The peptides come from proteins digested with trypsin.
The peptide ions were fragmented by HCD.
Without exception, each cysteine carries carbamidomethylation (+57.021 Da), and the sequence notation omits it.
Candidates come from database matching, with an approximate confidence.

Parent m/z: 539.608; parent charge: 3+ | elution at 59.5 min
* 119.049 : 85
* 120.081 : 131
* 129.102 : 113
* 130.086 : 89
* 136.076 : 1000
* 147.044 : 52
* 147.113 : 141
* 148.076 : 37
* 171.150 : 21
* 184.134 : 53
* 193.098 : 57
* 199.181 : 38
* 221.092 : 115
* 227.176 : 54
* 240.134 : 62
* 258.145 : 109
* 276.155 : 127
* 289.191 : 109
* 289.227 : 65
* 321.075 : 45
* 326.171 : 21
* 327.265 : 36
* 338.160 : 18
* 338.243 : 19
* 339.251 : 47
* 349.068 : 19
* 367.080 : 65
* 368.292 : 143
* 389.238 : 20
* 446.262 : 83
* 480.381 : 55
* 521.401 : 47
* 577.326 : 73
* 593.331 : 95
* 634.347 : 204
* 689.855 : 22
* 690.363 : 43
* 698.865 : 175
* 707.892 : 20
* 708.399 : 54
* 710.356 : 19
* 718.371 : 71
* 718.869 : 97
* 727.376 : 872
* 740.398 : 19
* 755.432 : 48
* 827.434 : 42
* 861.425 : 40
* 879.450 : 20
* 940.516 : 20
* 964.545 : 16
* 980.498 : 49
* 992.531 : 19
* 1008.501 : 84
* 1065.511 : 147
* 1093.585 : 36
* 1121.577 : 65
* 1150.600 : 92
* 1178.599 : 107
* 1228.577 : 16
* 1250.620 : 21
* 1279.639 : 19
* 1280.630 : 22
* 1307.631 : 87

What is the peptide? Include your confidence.
YGENGRLSFFGLEK (confidence 0.99)

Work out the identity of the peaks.
m/z 147.11: y1
m/z 276.16: y2
m/z 389.24: y3
m/z 446.26: y4
m/z 593.33: y5
m/z 740.40: y6
m/z 827.43: y7
m/z 940.52: y8
m/z 577.33: y10^2
m/z 634.35: y11^2
m/z 698.87: y12^2
m/z 727.38: y13^2
m/z 221.09: b2
m/z 1228.58: b11
m/z 129.10: y1-H2O
m/z 130.09: y1-NH3
m/z 258.15: y2-H2O
m/z 689.86: y12-H2O^2
m/z 718.37: y13-H2O^2
m/z 718.87: y13-NH3^2
m/z 193.10: a2
m/z 120.08: imm. F
m/z 136.08: imm. Y

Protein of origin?
Zinc transporter ZIP10 (SLC39A10, Q9ULF5), residues 71 to 84.

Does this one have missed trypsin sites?
1, C-terminal to R6.

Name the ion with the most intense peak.
m/z 136.076: imm. Y, the immonium ion of tyrosine.

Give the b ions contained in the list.
b2 and b11.